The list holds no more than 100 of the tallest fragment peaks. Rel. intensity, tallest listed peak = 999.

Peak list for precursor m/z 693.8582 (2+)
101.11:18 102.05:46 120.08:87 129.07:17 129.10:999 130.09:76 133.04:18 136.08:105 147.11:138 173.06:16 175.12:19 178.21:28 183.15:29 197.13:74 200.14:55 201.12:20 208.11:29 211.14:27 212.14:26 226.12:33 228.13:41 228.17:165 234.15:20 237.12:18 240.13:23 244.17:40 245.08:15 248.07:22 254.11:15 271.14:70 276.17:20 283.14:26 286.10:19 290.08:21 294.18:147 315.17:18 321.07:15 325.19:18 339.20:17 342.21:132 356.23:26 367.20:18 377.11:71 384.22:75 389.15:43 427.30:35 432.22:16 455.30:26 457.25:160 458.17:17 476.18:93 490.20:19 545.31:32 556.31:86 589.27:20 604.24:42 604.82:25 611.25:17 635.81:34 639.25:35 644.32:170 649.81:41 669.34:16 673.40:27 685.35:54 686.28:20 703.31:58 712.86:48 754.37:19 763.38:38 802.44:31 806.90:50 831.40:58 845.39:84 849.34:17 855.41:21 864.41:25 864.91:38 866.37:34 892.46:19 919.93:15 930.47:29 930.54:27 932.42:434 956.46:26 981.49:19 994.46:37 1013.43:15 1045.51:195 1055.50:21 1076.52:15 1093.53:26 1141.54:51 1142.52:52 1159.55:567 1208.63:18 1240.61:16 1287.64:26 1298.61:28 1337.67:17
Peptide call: VKNISC(cam)EVYFK (high, 99%)
Modifications: carbamidomethylation on C6
Formula: C63H99N15O18S
Theoretical neutral mass: 1385.7013 Da
Explained intensity: 74%
Backbone bonds with an ion: 10 of 10
Marked peaks:
immonium K 101.11
immonium E 102.05
immonium F 120.08
y1-H2O+ 129.10
y1-NH3+ 130.09
immonium C(cam) 133.04
immonium Y 136.08
y1+ 147.11
int NI-CO 200.14
int IS 201.12
b2-NH3+ 211.14
int NI 228.13
b2+ 228.17
int SC(cam) 248.07
y2-H2O+ 276.17
int C(cam)E 290.08
y2+ 294.18
int NIS 315.17
b3-NH3+ 325.19
b3+ 342.21
int KNI 356.23
int SC(cam)E 377.11
int C(cam)EV 389.15
a4+ 427.30
b4+ 455.30
y3+ 457.25
int SC(cam)EV 476.18
int ISC(cam)E 490.20
y4+ 556.31
y10-NH3++ 635.81
y10++ 644.32
y5+ 685.35
b7+ 831.40
y6+ 845.39
b8+ 930.47
y7+ 932.42
y8+ 1045.51
b9-NH3+ 1076.52
b9+ 1093.53
y9-H2O+ 1141.54
y9-NH3+ 1142.52
y9+ 1159.55
b10+ 1240.61
y10+ 1287.64

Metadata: Biological source: Borreliella burgdorferi. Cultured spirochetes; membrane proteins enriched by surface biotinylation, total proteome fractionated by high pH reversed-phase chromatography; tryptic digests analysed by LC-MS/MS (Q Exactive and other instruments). Sample conditions: run type: fraction series; strain: B31-5A4; extract: total proteome, high pH reversed-phase fractionation; fraction: fraction 7.